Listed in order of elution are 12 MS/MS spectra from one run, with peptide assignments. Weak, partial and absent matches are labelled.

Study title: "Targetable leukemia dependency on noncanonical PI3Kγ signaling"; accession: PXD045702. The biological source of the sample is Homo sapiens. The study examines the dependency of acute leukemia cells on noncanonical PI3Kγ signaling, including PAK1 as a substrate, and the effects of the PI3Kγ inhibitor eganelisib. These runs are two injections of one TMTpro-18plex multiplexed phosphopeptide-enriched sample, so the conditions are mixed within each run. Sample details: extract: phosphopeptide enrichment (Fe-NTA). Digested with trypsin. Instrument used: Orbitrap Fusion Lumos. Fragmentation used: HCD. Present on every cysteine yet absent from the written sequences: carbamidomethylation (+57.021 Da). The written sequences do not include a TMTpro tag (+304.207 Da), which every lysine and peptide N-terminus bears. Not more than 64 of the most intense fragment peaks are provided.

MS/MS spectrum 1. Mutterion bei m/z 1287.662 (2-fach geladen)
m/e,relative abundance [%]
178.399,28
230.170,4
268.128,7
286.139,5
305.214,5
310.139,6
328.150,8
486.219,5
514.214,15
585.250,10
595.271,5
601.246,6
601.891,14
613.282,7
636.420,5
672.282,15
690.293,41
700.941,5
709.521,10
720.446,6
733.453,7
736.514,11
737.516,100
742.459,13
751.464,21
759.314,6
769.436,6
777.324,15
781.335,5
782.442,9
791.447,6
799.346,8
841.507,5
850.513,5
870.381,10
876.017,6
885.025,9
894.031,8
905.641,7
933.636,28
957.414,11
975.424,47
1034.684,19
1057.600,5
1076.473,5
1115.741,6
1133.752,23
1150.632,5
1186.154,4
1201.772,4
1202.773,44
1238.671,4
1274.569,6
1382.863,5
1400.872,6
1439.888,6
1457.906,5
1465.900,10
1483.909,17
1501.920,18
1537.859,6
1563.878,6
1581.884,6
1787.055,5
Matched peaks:
* 268.128 = int(PTS-H2O)
* 286.139 = int(PTS)
* 305.214 = whole tag
* 310.139 = int(PTE-H2O)
* 328.150 = int(PTE)
* 514.214 = int(PTEGE)
* 585.250 = int(PTEGEA)
* 613.282 = int(PTSPTE)
* 672.282 = y7-H2O
* 690.293 = y7
* 709.521 = a1
* 737.516 = b1
* 751.464 = b9-H3PO4++
* 759.314 = y8-H2O
* 777.324 = y8
* 791.447 = b9-H2O++
* 850.513 = b11-H3PO4++
* 894.031 = b12-H3PO4++
* 905.641 = a3
* 933.636 = b3
* 957.414 = y10-H2O
* 975.424 = y10
* 1034.684 = b4
* 1057.600 = b15-H3PO4++
* 1076.473 = y11
* 1115.741 = b5-H2O
* 1133.752 = b5
* 1150.632 = b17-H3PO4++
* 1186.154 = b18-H3PO4++
* 1202.773 = b6-H3PO4
* 1238.671 = p-H3PO4++
* 1274.569 = y13
* 1400.872 = b8-H3PO4
* 1501.920 = b9-H3PO4
* 1581.884 = b9-H2O
* 1787.055 = b12-H3PO4
Candidates:
* KPVTVS[Phospho]PTTPTSPTEGEAS 99%
Calculated mass: 2573.3123 Da; Backbone bonds with an ion: 9 of 18; Source protein: Cytoplasmic dynein 1 light intermediate chain 1 (DYNC1LI1, Q9Y6G9); Species: Homo sapiens

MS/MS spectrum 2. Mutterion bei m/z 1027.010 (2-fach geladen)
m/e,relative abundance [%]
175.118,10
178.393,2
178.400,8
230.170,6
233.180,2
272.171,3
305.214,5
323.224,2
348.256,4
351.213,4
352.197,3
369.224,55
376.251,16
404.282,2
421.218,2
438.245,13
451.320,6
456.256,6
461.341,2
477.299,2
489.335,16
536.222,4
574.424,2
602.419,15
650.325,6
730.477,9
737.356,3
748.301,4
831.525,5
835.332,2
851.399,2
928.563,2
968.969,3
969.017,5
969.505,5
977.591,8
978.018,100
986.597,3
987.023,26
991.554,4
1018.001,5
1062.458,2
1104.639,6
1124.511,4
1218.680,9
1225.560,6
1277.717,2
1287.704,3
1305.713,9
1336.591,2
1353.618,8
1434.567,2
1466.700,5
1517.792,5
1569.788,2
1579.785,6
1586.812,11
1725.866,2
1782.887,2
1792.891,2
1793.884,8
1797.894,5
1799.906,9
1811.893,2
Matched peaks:
* 175.118 = y1
* 272.171 = y2
* 305.214 = whole tag
* 348.256 = a1
* 351.213 = y3-H2O
* 352.197 = y3-NH3
* 369.224 = y3
* 376.251 = b1
* 438.245 = y4-H3PO4
* 461.341 = a2
* 489.335 = b2
* 536.222 = y4
* 574.424 = a3
* 602.419 = b3
* 650.325 = y6-H3PO4
* 730.477 = b4
* 737.356 = y7-H3PO4
* 748.301 = y6
* 831.525 = b5
* 835.332 = y7
* 851.399 = y8-H3PO4
* 978.018 = p-H3PO4++
* 991.554 = b6
* 1018.001 = p-H2O++
* 1062.458 = y9
* 1104.639 = b7
* 1124.511 = y10-H3PO4
* 1218.680 = b8
* 1225.560 = y11-H3PO4
* 1277.717 = a9
* 1287.704 = b9-H2O
* 1305.713 = b9
* 1353.618 = y12-H3PO4
* 1434.567 = y12-NH3
* 1466.700 = y13-H3PO4
* 1517.792 = b11
* 1579.785 = y14-H3PO4
* 1586.812 = b12-H3PO4
Candidates:
* ALIQTCLNSPDS[Phospho]PPR 99%
Calculated mass: 2052.0036 Da; Backbone bonds with an ion: 13 of 14; Source protein: Serum response factor (SRF, P11831); Species: Homo sapiens

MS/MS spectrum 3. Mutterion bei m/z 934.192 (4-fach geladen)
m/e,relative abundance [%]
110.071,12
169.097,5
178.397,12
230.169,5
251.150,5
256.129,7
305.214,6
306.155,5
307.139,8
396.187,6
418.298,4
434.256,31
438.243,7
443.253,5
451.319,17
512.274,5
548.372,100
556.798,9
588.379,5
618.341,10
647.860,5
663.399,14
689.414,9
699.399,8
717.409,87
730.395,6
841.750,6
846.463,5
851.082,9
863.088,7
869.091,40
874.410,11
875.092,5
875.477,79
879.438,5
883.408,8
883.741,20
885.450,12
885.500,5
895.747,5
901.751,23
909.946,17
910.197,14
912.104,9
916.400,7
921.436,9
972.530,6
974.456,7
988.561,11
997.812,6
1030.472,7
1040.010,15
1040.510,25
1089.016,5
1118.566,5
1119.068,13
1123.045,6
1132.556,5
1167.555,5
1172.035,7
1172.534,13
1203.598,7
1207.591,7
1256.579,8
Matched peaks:
* 110.071 = H immonium
* 169.097 = int(PA)
* 251.150 = int(HL)
* 256.129 = int(PAS)
* 305.214 = whole tag
* 306.155 = int(PAH)
* 434.256 = b1
* 438.243 = y5++
* 451.319 = y1
* 548.372 = y2
* 618.341 = b3
* 663.399 = y3
* 689.414 = a4
* 699.399 = b4-H2O
* 717.409 = b4
* 730.395 = y11-H3PO4++
* 875.477 = y5
* 885.500 = b6
* 972.530 = b7
* 988.561 = y6
* 1040.010 = b17-H3PO4++
* 1040.510 = b17-H3PO4++ iso1
* 1132.556 = b8
* 1167.555 = y18-H3PO4++
* 1172.035 = b19-H3PO4++
* 1172.534 = b19-H3PO4++ iso1
* 1203.598 = b9
Candidates:
* EPSVPASCAVSATYERS[Phospho]PS[Phospho]PAHLPDDPK 90%
* EPSVPASCAVS[Phospho]ATYERSPS[Phospho]PAHLPDDPK 5%
Same sequence; the site is what is uncertain.
Calculated mass: 3732.7393 Da; Backbone bonds with an ion: 12 of 27; Source protein: La-related protein 4B (LARP4B, Q92615); Species: Homo sapiens

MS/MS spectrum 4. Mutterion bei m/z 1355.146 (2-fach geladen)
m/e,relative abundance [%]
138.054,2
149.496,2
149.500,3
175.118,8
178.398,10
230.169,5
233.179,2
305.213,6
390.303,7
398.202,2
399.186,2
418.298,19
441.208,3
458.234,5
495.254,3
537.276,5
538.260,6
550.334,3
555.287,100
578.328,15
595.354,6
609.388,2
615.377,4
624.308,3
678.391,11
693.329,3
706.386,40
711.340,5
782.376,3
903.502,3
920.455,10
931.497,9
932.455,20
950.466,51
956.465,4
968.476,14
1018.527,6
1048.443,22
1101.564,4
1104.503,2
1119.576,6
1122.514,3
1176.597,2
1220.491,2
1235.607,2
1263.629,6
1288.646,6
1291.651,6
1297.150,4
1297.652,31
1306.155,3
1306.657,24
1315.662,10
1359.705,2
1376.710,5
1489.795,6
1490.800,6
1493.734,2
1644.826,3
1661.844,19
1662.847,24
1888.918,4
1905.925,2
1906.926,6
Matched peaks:
* 175.118 = y1
* 305.213 = whole tag
* 390.303 = a1
* 418.298 = b1
* 441.208 = y4-NH3
* 458.234 = y4
* 537.276 = y5-H2O
* 538.260 = y5-NH3
* 550.334 = a2
* 555.287 = y5
* 578.328 = b2
* 624.308 = y6-H3PO4
* 678.391 = a3
* 706.386 = b3
* 711.340 = y7-H3PO4
* 782.376 = y8-H3PO4
* 903.502 = a5
* 931.497 = b5
* 950.466 = y10-H3PO4
* 1018.527 = b6
* 1048.443 = y10
* 1101.564 = b7-H2O
* 1119.576 = b7
* 1122.514 = y12-H3PO4
* 1176.597 = b8
* 1220.491 = y12
* 1235.607 = y13-H3PO4
* 1263.629 = b9
* 1306.155 = p-H3PO4++
* 1376.710 = b10
* 1489.795 = b11
* 1490.800 = b11 iso1
* 1644.826 = b13-NH3
* 1661.844 = b13
* 1662.847 = b13 iso1
* 1905.925 = y20-H3PO4
Candidates:
* LCQPQSTGSLLGDPAASS[Phospho]PPGER 95%
Calculated mass: 2708.2802 Da; Backbone bonds with an ion: 14 of 22; Source protein: RNA polymerase II elongation factor ELL (ELL, P55199); Species: Homo sapiens

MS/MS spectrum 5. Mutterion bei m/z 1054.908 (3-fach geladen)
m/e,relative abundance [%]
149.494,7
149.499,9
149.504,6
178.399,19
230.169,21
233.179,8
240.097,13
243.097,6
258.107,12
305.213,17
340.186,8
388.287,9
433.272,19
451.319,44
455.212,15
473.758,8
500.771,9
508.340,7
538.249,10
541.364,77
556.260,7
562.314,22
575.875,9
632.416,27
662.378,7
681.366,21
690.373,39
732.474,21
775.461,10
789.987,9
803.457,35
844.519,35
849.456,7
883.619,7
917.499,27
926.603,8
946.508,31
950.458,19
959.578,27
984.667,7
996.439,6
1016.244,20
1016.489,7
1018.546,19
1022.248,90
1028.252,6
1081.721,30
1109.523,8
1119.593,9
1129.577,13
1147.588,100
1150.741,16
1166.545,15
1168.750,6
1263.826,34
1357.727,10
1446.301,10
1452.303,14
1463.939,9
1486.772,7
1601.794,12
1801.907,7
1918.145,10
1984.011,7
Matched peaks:
* 240.097 = int(EQ-H2O)
* 258.107 = int(EQ)
* 305.213 = whole tag
* 340.186 = int(EPL)
* 433.272 = b1
* 451.319 = y1
* 455.212 = int(PLED)
* 541.364 = y4++
* 556.260 = int(PLEDT)
* 562.314 = b2
* 575.875 = y5-H3PO4++
* 632.416 = y6-H3PO4++
* 662.378 = a3
* 690.373 = b3
* 732.474 = y8-H3PO4++
* 775.461 = a4
* 789.987 = y9-H3PO4++
* 803.457 = b4
* 883.619 = y2
* 917.499 = b5
* 959.578 = y12-H3PO4++
* 984.667 = y3
* 1018.546 = b6
* 1022.248 = p-H3PO4+++
* 1081.721 = y4
* 1119.593 = a7
* 1129.577 = b7-H2O
* 1147.588 = b7
* 1150.741 = y5-H3PO4
* 1263.826 = y6-H3PO4
* 1357.727 = b9
* 1463.939 = y8-H3PO4
* 1486.772 = b10
* 1601.794 = b11
* 1801.907 = b13
* 1918.145 = y12-H3PO4
* 1984.011 = b15-H3PO4
Candidates:
* QEQINTEPLEDTVLS[Phospho]PTKK 99%
Calculated mass: 3161.7043 Da; Backbone bonds with an ion: 15 of 18; Source protein: DNA-directed RNA polymerase I subunit RPA34 (POLR1G, O15446); Species: Homo sapiens

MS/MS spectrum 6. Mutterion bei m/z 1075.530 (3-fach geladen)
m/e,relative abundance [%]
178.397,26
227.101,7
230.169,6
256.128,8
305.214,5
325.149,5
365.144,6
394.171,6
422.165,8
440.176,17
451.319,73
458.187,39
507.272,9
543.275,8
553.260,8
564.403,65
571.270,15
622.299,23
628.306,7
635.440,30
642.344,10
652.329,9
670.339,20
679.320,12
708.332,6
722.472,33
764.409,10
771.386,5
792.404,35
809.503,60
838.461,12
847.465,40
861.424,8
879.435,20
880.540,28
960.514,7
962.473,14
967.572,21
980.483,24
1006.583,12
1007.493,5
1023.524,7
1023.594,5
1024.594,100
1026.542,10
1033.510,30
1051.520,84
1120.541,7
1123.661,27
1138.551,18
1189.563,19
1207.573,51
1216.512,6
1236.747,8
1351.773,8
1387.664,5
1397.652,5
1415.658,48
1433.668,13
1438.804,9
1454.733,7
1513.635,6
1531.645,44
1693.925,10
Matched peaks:
* 227.101 = int(PE)
* 256.128 = int(PGT)
* 305.214 = whole tag
* 451.319 = y1
* 458.187 = int(PGTSD)
* 507.272 = b2
* 564.403 = y2
* 571.270 = int(PGTSDL)
* 622.299 = b3
* 635.440 = y3
* 679.320 = b4
* 722.472 = y4
* 764.409 = a5
* 792.404 = b5
* 809.503 = y5
* 838.461 = y15-H2O++
* 847.465 = y15++
* 861.424 = b6-H2O
* 879.435 = b6
* 880.540 = y6
* 960.514 = y17++
* 962.473 = b7-H2O
* 967.572 = y7
* 980.483 = b7
* 1006.583 = y8-H2O
* 1023.524 = a8
* 1024.594 = y8
* 1033.510 = b8-H2O
* 1051.520 = b8
* 1120.541 = b9-H2O
* 1123.661 = y9
* 1138.551 = b9
* 1207.573 = b10-H3PO4
* 1236.747 = y10
* 1351.773 = y11
* 1433.668 = b12-H3PO4
* 1438.804 = y12
* 1513.635 = b12-H2O
* 1531.645 = b12
* 1693.925 = y15
Candidates:
* SDDGLSTASS[Phospho]PEPGTSDLVGSASSALK 98%
Calculated mass: 3223.5630 Da; Backbone bonds with an ion: 22 of 26; Source protein: BCL11 transcription factor A (BCL11A, Q9H165); Species: Homo sapiens

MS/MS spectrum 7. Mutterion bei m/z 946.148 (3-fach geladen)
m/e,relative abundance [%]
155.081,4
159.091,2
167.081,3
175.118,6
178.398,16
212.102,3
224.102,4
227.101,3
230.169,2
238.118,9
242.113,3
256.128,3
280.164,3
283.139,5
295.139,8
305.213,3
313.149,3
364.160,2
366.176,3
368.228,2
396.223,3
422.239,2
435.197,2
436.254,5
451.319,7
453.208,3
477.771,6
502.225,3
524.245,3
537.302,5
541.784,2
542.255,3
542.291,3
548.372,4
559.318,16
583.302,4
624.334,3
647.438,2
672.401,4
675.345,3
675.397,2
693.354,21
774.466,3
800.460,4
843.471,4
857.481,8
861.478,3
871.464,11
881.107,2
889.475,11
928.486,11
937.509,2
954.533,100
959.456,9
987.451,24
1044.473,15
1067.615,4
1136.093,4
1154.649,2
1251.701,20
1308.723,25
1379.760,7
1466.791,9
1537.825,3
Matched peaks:
* 155.081 = int(GP)
* 175.118 = y1
* 212.102 = int(GPG)
* 224.102 = int(GPS-H2O)
* 238.118 = int(PGT-H2O)
* 242.113 = int(GPS)
* 256.128 = int(PGT)
* 280.164 = y5++
* 283.139 = int(PGGA)
* 305.213 = whole tag
* 313.149 = int(GPGT)
* 396.223 = int(PGGAL)
* 436.254 = b1
* 477.771 = y10++
* 537.302 = b2
* 542.291 = y5-NH3
* 559.318 = y5
* 624.334 = b3
* 672.401 = y6
* 693.354 = b4-H3PO4
* 800.460 = y8
* 857.481 = y9
* 889.475 = b6-H3PO4
* 937.509 = y10-NH3
* 954.533 = y10
* 959.456 = a6
* 987.451 = b6
* 1044.473 = b7
* 1067.615 = y11
* 1154.649 = y12
* 1251.701 = y13
* 1308.723 = y14
* 1379.760 = y15
* 1466.791 = y16
* 1537.825 = y17
Candidates:
* MTSS[Phospho]PVGPGTASAGPSLPGGALPTSVR 98%
Calculated mass: 2835.4163 Da; Backbone bonds with an ion: 18 of 26; Source protein: Nuclear receptor coactivator 6 (NCOA6, Q14686); Species: Homo sapiens

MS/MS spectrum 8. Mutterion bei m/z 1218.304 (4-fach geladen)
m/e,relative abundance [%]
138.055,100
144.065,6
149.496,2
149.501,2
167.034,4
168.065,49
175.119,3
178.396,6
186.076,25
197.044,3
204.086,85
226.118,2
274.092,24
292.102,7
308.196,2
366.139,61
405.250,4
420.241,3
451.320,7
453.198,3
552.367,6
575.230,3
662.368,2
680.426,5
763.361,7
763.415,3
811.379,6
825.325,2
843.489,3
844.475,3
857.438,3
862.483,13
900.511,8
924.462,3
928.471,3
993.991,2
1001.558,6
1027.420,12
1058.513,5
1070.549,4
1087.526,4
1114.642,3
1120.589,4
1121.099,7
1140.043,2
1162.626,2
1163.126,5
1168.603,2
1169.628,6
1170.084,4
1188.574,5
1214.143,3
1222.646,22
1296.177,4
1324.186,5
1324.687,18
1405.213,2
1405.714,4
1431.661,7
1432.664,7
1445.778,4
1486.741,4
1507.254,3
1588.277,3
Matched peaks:
* 451.320 = y1
* 552.367 = y2
* 680.426 = y3
* 843.489 = y4
* 862.483 = y13-H2O++
* 900.511 = y5
* 928.471 = b11++
* 993.991 = b12++
* 1001.558 = y6
* 1058.513 = b13++
* 1114.642 = y7
* 1140.043 = b14++
Candidates:
* KGELM[Oxidation]ENDQDAMEYS[Phospho]S[Phospho]EEEEVDLQTALTGYQTK 30%
* KGELMENDQDAM[Oxidation]EYSS[Phospho]EEEEVDLQT[Phospho]ALTGYQTK 20%
* KGELMENDQDAM[Oxidation]EYS[Phospho]S[Phospho]EEEEVDLQTALTGYQTK 20%
* KGELMENDQDAM[Oxidation]EYS[Phospho]SEEEEVDLQT[Phospho]ALTGYQTK 15%
* something else 15%
Same sequence; the site is what is uncertain.
Source protein: Probable ATP-dependent RNA helicase DDX46 (DDX46, Q7L014); Species: Homo sapiens

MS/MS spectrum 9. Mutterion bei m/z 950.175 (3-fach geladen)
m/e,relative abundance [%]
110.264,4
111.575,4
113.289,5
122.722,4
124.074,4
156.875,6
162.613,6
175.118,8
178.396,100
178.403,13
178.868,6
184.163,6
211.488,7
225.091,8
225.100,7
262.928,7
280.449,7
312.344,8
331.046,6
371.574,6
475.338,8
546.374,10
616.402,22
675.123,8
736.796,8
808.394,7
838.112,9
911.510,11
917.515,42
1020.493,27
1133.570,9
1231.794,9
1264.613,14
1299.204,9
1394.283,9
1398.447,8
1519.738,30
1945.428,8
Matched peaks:
* 175.118 = y1
* 475.338 = b3++
* 546.374 = b5++
* 616.402 = b7-H3PO4++
* 917.515 = p-H3PO4+++
* 1020.493 = y9
* 1133.570 = y10
* 1231.794 = b7-H3PO4
* 1264.613 = y11
* 1519.738 = y14
Candidates:
* KLVAAAS[Phospho]PSAMLSQSLDLSDR 90%
Calculated mass: 2847.5062 Da; Backbone bonds with an ion: 7 of 20; Source protein: Unconventional myosin-IXb (MYO9B, Q13459); Species: Homo sapiens

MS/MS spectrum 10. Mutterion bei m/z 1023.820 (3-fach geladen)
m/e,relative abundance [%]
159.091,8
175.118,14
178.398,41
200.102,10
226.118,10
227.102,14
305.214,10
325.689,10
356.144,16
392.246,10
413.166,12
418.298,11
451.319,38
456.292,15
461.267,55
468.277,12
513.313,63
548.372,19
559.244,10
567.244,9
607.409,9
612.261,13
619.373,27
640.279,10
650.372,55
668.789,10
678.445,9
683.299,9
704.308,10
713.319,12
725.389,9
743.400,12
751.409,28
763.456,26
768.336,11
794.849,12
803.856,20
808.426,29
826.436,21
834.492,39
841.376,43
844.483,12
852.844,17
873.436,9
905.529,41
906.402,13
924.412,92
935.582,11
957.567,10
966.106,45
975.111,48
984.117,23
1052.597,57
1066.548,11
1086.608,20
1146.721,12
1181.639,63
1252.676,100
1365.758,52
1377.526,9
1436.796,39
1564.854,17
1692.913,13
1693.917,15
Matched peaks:
* 175.118 = y1
* 200.102 = int(AQ)
* 226.118 = int(GPA)
* 227.102 = int(PE)
* 305.214 = whole tag
* 325.689 = y6++
* 356.144 = int(PEE)
* 392.246 = b1
* 413.166 = int(PEEG)
* 456.292 = y4
* 461.267 = b2-H3PO4
* 513.313 = y5
* 559.244 = b2
* 612.261 = int(PEEGAQ)
* 650.372 = y6
* 713.319 = b4
* 743.400 = b5-H3PO4
* 763.456 = y7
* 834.492 = y8
* 841.376 = b5
* 905.529 = y9
* 924.412 = b6-H3PO4
* 1052.597 = y10
* 1181.639 = y11
* 1252.676 = y12
* 1365.758 = y13
* 1377.526 = b9
* 1436.796 = y14
* 1564.854 = y15
* 1692.913 = y17
* 1693.917 = y17 iso1
Candidates:
* SS[Phospho]PGQT[Phospho]PEEGAQALAEFAALHGPALR 95%
Calculated mass: 3068.4330 Da; Backbone bonds with an ion: 18 of 25; Source protein: Tubulin--tyrosine ligase-like protein 12 (TTLL12, Q14166); Species: Homo sapiens

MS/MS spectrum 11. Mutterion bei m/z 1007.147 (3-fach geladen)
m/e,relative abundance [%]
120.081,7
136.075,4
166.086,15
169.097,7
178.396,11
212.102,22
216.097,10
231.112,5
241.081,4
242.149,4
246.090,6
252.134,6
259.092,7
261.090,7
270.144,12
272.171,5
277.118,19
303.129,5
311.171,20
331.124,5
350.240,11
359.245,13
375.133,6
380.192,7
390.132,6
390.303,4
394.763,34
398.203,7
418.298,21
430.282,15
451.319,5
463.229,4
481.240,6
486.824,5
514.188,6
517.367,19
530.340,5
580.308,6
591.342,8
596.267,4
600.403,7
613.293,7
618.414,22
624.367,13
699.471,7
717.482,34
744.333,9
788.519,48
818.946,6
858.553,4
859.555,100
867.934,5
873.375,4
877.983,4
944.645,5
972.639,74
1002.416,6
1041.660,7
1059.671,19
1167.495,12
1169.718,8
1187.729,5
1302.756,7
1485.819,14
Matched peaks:
* 120.081 = F immonium
* 166.086 = y1
* 169.097 = int(PA)
* 212.102 = int(NP)
* 216.097 = int(SQ)
* 241.081 = int(EE-H2O)
* 242.149 = int(VAA)
* 246.090 = int(NM)
* 252.134 = int(PAT-H2O)
* 259.092 = int(EE)
* 261.090 = int(ME)
* 270.144 = int(PAT)
* 277.118 = y2-H2O
* 303.129 = int(STN)
* 311.171 = int(PNV)
* 331.124 = int(SQD)
* 375.133 = int(NME)
* 390.132 = int(MEE)
* 390.303 = a1
* 398.203 = int(PNVS)
* 418.298 = b1
* 481.240 = int(PATPN)
* 517.367 = b2
* 580.308 = int(PATPNV)
* 600.403 = b3-H2O
* 613.293 = int(PNVSTN)
* 618.414 = b3
* 699.471 = b4-H2O
* 717.482 = b4
* 788.519 = b5
* 859.555 = b6
* 944.645 = a7
* 972.639 = b7
* 1041.660 = b8-H2O
* 1059.671 = b8
* 1167.495 = y10
* 1169.718 = b9-H2O
* 1187.729 = b9
* 1302.756 = b10
* 1485.819 = b12-H3PO4
Candidates:
* IVTVAAISQDS[Phospho]NPATPNVSTNMEEF 75%
* IVTVAAISQDSNPAT[Phospho]PNVSTNMEEF 25%
Same sequence; the site is what is uncertain.
Source protein: Transcription factor Sp4 (SP4, Q02446); Species: Homo sapiens

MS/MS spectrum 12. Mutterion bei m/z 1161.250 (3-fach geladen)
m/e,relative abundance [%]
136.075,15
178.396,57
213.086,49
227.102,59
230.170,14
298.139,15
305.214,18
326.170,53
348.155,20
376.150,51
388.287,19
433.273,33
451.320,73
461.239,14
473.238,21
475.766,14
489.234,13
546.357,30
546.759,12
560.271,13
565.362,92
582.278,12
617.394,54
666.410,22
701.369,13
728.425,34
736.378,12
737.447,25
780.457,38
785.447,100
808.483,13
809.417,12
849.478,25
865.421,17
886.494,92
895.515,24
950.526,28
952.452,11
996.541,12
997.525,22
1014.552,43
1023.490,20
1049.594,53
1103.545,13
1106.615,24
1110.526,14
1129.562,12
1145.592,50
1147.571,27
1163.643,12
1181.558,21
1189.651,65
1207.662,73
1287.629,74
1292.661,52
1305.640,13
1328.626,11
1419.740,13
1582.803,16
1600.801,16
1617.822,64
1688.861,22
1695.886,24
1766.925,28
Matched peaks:
* 136.075 = Y immonium
* 213.086 = int(PD)
* 227.102 = int(PE)
* 298.139 = int(APE)
* 305.214 = whole tag
* 326.170 = int(PEV)
* 376.150 = int(PDY)
* 433.273 = b1
* 451.320 = y1
* 473.238 = int(PEVF)
* 489.234 = int(PDYI)
* 546.357 = b2
* 560.271 = int(PDYIA)
* 565.362 = y2
* 617.394 = b3
* 728.425 = y3
* 780.457 = b4
* 785.447 = y4
* 809.417 = y11++
* 849.478 = b5-H3PO4
* 886.494 = y5
* 950.526 = b6-H3PO4
* 996.541 = y6-H2O
* 997.525 = y6-NH3
* 1014.552 = y6
* 1049.594 = b7-H3PO4
* 1106.615 = b8-H3PO4
* 1129.562 = b7-H2O
* 1145.592 = y7
* 1147.571 = b7
* 1207.662 = b9-H3PO4
* 1287.629 = b9-H2O
* 1292.661 = y8
* 1305.640 = b9
* 1419.740 = b11-H3PO4
* 1582.803 = b12-H3PO4
* 1600.801 = y11-NH3
* 1617.822 = y11
* 1688.861 = y12
* 1695.886 = b13-H3PO4
* 1766.925 = b14-H3PO4
Candidates:
* QLAYS[Phospho]TVGTPDYIAPEVFMQTGYNK 98%
Calculated mass: 3480.7174 Da; Backbone bonds with an ion: 16 of 24; Source protein: Serine/threonine-protein kinase 38-like (STK38L, Q9Y2H1); Species: Homo sapiens